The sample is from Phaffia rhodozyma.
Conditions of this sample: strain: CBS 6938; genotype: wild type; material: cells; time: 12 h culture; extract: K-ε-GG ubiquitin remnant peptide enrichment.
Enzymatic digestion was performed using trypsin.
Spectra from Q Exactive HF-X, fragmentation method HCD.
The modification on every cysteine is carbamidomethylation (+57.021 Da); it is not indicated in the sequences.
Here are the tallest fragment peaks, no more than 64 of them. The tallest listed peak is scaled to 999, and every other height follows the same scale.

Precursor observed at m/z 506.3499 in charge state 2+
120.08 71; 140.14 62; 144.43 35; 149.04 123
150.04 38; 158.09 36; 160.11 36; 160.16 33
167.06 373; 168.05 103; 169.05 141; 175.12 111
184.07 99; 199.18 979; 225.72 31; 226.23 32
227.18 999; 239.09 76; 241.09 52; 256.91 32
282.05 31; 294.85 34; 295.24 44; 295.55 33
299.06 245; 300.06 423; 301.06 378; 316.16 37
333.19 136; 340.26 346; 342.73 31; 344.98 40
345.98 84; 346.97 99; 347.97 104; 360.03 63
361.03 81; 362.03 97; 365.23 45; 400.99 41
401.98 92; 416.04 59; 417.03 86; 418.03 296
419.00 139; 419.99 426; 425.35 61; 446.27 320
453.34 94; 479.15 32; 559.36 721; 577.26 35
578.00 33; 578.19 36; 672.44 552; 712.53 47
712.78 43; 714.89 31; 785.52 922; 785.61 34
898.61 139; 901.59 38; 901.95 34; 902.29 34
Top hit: ILLILLSAR, probability 0.99
Matched intensity: 54%
Bonds covered: 7 of 8
Taxon: Phaffia rhodozyma
Neutral mass: 1010.685 Da
Residues the ladder does not order: S7-A8
What each peak is: y1 175.12 | y3 333.19 | y4 446.27 | y5 559.36 | y6 672.44 | y7 785.52 | y8 898.61 | b2 227.18 | b3 340.26 | b4 453.34 | y1-NH3 158.09 | y3-NH3 316.16 | a2 199.18 | a4 425.35